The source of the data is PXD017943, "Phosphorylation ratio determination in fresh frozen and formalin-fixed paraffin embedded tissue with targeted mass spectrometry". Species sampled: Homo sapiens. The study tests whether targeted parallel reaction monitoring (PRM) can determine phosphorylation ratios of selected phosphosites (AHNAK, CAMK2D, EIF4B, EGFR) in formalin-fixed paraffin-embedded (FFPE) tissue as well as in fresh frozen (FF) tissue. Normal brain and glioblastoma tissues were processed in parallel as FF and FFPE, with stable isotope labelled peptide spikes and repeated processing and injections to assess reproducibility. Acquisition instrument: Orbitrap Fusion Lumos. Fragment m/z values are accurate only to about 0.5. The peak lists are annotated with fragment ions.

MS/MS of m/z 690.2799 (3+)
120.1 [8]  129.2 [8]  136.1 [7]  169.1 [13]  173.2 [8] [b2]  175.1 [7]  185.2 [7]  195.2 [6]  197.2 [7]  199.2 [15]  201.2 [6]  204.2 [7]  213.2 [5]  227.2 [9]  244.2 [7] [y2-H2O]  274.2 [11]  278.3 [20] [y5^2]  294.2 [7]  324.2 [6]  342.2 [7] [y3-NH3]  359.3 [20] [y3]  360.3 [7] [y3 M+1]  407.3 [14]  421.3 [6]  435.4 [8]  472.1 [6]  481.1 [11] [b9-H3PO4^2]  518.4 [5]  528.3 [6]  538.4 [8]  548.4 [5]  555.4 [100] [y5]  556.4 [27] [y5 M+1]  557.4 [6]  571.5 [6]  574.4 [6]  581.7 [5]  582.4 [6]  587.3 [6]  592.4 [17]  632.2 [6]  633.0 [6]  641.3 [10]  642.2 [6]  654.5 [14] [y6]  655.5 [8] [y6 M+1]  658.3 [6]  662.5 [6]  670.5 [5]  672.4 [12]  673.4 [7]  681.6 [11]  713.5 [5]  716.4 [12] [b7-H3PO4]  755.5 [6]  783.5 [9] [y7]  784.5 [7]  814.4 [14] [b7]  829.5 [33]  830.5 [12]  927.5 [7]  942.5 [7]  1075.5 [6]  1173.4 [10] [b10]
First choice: GDSES[Phospho]EEDEDLEVPVPSR
Assignment confidence: uncertain
Alternative assignments: GDS[Phospho]ESEEDEDLEVPVPSR [uncertain]
Source protein: cAMP-dependent protein kinase type II-alpha regulatory subunit (PRKAR2A, P13861); Location: 76-93; Taxon: Homo sapiens; Precursor neutral mass: 2067.818 Da